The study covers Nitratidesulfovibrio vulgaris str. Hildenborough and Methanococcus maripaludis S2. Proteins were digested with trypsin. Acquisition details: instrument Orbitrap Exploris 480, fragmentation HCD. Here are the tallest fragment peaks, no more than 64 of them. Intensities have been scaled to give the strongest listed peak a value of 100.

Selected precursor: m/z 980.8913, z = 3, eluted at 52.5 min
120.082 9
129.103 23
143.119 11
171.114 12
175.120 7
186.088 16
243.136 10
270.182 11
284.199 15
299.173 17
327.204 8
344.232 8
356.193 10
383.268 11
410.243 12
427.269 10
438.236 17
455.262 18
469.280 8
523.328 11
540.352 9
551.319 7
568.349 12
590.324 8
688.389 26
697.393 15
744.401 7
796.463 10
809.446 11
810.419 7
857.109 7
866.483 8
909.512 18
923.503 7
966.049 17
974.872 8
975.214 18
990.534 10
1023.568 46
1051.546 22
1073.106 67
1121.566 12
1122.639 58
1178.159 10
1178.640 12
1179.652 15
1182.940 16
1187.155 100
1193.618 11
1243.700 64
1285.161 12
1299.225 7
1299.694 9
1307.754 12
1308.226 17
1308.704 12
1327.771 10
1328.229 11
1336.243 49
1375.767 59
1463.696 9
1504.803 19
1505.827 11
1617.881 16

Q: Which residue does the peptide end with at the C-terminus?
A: Arginine, written R.

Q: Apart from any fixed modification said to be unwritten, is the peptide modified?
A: No, nothing to report.

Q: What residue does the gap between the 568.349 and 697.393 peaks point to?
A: The residue mass of glutamate (E) is 129.043, which matches the gap of 129.044.

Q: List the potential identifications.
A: VGIGQLEVVDLSILEPVKAGLYEEITR - 99%

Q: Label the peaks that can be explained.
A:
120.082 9 unknown
129.103 23 a2+
143.119 11 internal-GI-CO
171.114 12 internal-GI
175.120 7 y1+
186.088 16 internal-GQ
243.136 10 internal-LE
270.182 11 b3+
284.199 15 unknown
299.173 17 internal-IGQ
327.204 8 b4+
344.232 8 unknown
356.193 10 internal-GIGQ
383.268 11 unknown
410.243 12 unknown
427.269 10 a5+
438.236 17 b5-NH3+
455.262 18 b5+
469.280 8 unknown
523.328 11 unknown
540.352 9 a6+
551.319 7 b6-NH3+
568.349 12 b6+
590.324 8 y10++
688.389 26 y12++
697.393 15 b7+
744.401 7 y13-NH3++
796.463 10 b8+
809.446 11 y14++
810.419 7 unknown
857.109 7 unknown
866.483 8 unknown
909.512 18 y16++
923.503 7 y7+
966.049 17 y17++
974.872 8 parent-H2O+++
975.214 18 parent-NH3+++
990.534 10 unknown
1023.568 46 y18++
1051.546 22 y9+
1073.106 67 y19++
1121.566 12 unknown
1122.639 58 y20++
1178.159 10 y21-H2O++
1178.640 12 y21-NH3++
1179.652 15 y10+
1182.940 16 unknown
1187.155 100 y21++
1193.618 11 unknown
1243.700 64 y22++
1285.161 12 unknown
1299.225 7 y23-NH3++
1299.694 9 unknown
1307.754 12 unknown
1308.226 17 unknown
1308.704 12 unknown
1327.771 10 unknown
1328.229 11 unknown
1336.243 49 y24++
1375.767 59 y12+
1463.696 9 unknown
1504.803 19 y13+
1505.827 11 unknown
1617.881 16 y14+